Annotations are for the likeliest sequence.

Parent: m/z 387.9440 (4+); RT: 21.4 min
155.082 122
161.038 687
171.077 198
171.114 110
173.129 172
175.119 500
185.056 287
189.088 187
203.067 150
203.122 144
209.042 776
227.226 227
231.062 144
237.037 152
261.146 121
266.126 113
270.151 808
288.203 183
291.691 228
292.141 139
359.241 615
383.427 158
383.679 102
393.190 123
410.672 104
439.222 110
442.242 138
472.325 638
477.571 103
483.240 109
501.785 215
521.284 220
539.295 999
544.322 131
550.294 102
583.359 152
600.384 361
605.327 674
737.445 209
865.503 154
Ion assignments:
- y(1) +R, 175.119
- y(2) +L, 288.203
- y(3) +A, 359.241
- y(4) +L, 472.325
- y(5) +Q, 600.384
- y(6) +H, 737.445
- y(7) +Q, 865.503
- y(8)^2 +H, 501.785
- y(12)^3, 483.240
- y(5)-NH3, 583.359
- y(9)-NH3^2, 550.294
- a(2), 189.088
Proposed peptides:
#1 TDDTNHQHQLALR - very strong
Share of listed intensity explained: 32%
Backbone bonds with an ion: 9 of 12
Organism: Danio rerio
Neutral mass: 1547.747 Da

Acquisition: Species of origin: Danio rerio. Proteolysis: trypsin. Frag. method: HCD.